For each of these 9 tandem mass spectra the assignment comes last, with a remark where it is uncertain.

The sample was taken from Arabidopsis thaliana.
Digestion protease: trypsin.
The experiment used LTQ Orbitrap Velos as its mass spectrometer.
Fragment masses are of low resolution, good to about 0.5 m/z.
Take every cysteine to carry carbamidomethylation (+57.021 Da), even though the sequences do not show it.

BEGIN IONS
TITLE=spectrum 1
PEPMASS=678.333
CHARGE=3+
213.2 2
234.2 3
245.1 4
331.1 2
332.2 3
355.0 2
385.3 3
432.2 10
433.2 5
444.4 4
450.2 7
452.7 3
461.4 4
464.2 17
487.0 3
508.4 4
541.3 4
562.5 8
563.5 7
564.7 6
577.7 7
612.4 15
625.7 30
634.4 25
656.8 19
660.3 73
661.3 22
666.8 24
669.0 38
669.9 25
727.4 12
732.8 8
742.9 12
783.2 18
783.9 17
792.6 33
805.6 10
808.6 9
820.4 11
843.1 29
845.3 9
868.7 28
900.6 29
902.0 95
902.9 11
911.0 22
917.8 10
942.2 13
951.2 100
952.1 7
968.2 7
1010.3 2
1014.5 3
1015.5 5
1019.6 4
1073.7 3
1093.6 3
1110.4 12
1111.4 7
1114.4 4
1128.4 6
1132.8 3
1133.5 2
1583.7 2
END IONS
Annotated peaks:
* 234.2 = y2
* 450.2 = y4
* 1014.5 = y9
* 911.0 = y16(2+)
* 213.2 = b2
* 1019.6 = b9
* 1132.8 = b10
* 742.9 = b13(2+)
* 1583.7 = b14
* 792.6 = b14(2+)
* 843.1 = b15(2+)
* 900.6 = b16(2+)
* 951.2 = b17(2+)
* 331.1 = y3-H2O
* 332.2 = y3-NH3
* 432.2 = y4-H2O
* 727.4 = y13-H2O(2+)
* 820.4 = y15-H2O(2+)
* 902.0 = y16-H2O(2+)
* 942.2 = b17-H2O(2+)
* 783.9 = b14-NH3(2+) or b14-H2O(2+)
ID: VLYDAEISQIHQSVTDTN, 99%
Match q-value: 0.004; Specificity: one end was not made by the enzyme; Stretches of unproven order: V1-L2, Y3-Q9, H11-S13

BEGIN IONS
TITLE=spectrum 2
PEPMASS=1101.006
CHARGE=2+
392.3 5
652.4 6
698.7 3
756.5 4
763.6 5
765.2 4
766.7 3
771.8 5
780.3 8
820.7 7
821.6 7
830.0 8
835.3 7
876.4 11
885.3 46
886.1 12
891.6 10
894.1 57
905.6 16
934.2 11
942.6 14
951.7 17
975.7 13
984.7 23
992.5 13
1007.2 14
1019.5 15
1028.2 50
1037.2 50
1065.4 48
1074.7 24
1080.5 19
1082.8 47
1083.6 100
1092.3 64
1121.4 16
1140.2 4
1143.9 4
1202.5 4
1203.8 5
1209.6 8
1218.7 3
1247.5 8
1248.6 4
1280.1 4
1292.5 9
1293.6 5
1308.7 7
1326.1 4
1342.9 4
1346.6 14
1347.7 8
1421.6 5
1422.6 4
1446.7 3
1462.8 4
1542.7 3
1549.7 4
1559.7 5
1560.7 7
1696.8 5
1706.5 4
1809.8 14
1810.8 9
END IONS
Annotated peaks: no ion series assigned
ID: no reliable match

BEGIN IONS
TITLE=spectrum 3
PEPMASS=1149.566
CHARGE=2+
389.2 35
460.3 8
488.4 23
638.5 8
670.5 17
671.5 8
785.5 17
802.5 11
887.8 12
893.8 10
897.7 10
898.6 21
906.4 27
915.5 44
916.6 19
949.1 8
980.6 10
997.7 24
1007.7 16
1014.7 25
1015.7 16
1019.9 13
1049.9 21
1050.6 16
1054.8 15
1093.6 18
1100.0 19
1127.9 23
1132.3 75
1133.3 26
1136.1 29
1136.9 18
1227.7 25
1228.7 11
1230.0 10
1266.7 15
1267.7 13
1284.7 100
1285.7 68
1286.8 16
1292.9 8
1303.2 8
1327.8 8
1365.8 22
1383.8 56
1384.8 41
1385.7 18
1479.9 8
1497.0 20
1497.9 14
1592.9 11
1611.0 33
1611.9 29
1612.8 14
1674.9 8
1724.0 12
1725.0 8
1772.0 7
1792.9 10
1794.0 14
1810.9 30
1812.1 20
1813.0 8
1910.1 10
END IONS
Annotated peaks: no ion series assigned
ID: unknown

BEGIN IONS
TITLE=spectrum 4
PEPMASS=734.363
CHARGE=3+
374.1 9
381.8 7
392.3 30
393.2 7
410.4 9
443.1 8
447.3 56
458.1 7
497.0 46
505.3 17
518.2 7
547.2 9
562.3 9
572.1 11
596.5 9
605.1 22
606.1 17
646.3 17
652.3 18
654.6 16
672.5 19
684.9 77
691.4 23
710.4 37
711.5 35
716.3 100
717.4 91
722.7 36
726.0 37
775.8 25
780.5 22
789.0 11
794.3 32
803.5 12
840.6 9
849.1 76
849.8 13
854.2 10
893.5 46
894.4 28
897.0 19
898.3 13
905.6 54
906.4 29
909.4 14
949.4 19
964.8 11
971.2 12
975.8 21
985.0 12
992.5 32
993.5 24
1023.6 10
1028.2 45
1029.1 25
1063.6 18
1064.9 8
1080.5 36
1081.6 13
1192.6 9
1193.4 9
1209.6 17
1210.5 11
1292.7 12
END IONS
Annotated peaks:
* 505.3 = y4
* 780.5 = y6
* 893.5 = y7
* 447.3 = y7(2+)
* 710.4 = b6
* 443.1 = b8(2+)
* 849.1 = b14(2+)
* 949.4 = b16(2+)
* 381.8 = y6-H2O(2+)
* 897.0 = b15-H2O(2+)
* 894.4 = y7+i
ID: VPIMLRSSYCTLFQNSEK[Formyl], 25%

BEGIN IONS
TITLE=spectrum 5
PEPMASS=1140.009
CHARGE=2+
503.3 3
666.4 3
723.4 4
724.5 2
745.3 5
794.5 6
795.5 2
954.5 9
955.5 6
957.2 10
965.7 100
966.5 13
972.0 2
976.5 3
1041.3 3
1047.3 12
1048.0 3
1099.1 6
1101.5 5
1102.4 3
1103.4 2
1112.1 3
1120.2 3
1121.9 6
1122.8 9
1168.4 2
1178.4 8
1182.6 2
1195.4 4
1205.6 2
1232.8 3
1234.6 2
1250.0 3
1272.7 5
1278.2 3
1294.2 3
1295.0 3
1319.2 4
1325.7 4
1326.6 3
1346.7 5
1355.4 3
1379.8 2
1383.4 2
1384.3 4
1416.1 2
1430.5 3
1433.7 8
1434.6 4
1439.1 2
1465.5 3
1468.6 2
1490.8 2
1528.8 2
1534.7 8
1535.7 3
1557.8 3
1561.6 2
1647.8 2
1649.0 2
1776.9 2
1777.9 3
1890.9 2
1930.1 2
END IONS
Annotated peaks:
* 503.3 = y5
* 666.4 = y6
* 723.4 = y7
* 794.5 = y8
* 954.5 = y9
* 1101.5 = y10
* 1346.7 = y12
* 1433.7 = y13
* 1534.7 = y14
* 1647.8 = y15
* 965.7 = y18(2+)
* 745.3 = b7
* 1178.4 = b11
* 1325.7 = b12
* 1776.9 = b16
* 1468.6 = b13-NH3
* 1528.8 = a14
* 1047.3 = y19(2+) or b10
* 724.5 = y7+i
* 795.5 = y8+i
* 955.5 = y9+i
* 1102.4 = y10+i
* 1326.6 = b12+i
* 1434.6 = y13+i
* 1535.7 = y14+i
ID: [Formyl]-SAYPGQITSNMFCAGYLEGGK, 65%; or S[Formyl]AYPGQITSNMFCAGYLEGGK, 20%
Too few site-determining ions to place the modification firmly.

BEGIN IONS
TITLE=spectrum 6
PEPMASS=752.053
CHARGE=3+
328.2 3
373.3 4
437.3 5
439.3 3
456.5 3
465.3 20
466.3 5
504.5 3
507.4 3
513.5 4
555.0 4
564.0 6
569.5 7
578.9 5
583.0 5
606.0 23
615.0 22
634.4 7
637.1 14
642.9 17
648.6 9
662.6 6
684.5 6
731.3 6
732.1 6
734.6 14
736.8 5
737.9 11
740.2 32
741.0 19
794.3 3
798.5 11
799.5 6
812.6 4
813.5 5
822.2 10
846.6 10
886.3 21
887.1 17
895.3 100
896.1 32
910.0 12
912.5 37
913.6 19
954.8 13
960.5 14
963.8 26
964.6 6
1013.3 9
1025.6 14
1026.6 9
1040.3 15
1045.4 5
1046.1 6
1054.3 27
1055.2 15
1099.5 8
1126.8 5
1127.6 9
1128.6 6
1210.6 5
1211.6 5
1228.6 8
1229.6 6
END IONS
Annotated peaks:
* 634.4 = y5
* 1013.3 = y17(2+)
* 1127.6 = b10
* 1040.3 = b18(2+)
* 1210.6 = y10-NH3
* 637.1 = b11-H2O(2+)
* 1128.6 = b10+i
ID: VKIEDAEKITYEEANMTLR with an M+1 precursor, 98%
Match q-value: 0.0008; Stretches of unproven order: V1-K2, I3-T10, Y11-A14, N15-L18

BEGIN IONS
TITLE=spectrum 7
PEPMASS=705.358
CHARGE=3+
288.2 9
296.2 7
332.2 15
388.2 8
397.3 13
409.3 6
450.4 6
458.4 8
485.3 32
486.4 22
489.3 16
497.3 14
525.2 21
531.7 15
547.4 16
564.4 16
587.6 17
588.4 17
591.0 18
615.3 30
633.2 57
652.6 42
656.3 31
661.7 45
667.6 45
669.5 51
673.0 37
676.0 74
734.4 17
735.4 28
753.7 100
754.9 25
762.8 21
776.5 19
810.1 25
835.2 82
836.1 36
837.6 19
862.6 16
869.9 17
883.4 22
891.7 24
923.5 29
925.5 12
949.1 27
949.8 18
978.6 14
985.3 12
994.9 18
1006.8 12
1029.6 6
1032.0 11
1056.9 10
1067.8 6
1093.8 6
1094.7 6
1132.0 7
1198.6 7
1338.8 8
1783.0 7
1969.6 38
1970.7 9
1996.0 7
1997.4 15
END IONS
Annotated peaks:
* 531.7 = y9(2+)
* 588.4 = y10(2+)
* 652.6 = y11(2+)
* 753.7 = y13(2+)
* 835.2 = y14(2+)
* 891.7 = y15(2+)
* 949.1 = y16(2+)
* 633.2 = y16(3+)
* 1006.8 = y17(2+)
* 332.2 = b3
* 810.1 = b7
* 1783.0 = b16
ID: TDDLYSDKLSGYIPVDRR with an M+1 precursor, 99%
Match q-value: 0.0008; Stretches of unproven order: S6-D7, S10-D16

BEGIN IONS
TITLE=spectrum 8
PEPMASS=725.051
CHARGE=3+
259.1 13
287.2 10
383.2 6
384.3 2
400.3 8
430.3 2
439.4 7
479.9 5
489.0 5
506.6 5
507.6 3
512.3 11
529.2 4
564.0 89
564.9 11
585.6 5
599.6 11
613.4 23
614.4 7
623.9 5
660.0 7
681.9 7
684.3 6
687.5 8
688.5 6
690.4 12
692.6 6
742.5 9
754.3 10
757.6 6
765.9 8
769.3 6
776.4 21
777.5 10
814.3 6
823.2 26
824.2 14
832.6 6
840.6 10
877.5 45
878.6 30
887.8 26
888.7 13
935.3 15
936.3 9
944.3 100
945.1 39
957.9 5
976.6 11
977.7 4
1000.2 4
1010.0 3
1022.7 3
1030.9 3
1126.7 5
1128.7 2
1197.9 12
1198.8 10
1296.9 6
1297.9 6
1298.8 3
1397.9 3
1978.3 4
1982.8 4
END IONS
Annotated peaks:
* 383.2 = y3
* 512.3 = y4
* 613.4 = y5
* 776.4 = y6
* 877.5 = y7
* 439.4 = y7(2+)
* 976.6 = y8
* 489.0 = y8(2+)
* 660.0 = y11(2+)
* 765.9 = y13(2+)
* 823.2 = y14(2+)
* 944.3 = y16(2+)
* 287.2 = b2
* 400.3 = b3
* 742.5 = b6
* 1126.7 = b9
* 564.0 = b9(2+)
* 1197.9 = b10
* 599.6 = b10(2+)
* 1296.9 = b11
* 1397.9 = b12
* 1000.2 = b17(2+)
* 935.3 = y16-H2O(2+)
* 690.4 = b12-H2O(2+)
* 259.1 = a2
* 887.8 = y15(2+) or b15-NH3(2+)
* 614.4 = y5+i
* 777.5 = y6+i
* 878.6 = y7+i
* 977.7 = y8+i
* 1198.8 = b10+i
* 1297.9 = b11+i
ID: [Delta:H(2)C(2)]-IFLENVIRDAVTYTEHAR, 85%
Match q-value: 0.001; Stretches of unproven order: I1-F2, R8-D9, H16-A17

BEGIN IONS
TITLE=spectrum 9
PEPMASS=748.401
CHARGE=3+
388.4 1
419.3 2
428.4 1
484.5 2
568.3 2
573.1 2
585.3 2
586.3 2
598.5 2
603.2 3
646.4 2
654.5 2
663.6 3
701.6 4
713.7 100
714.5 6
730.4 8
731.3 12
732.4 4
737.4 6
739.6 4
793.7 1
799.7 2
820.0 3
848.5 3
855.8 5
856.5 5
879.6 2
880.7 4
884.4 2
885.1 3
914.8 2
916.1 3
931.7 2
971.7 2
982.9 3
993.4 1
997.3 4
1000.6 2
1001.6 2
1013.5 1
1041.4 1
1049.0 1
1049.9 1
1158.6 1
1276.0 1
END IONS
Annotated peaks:
* 730.4 = y13(2+)
* 713.7 = b13(2+)
* 848.5 = b15(2+)
ID: [Acetyl]-GGSLWQLGQSITRRLAQSDK, 30%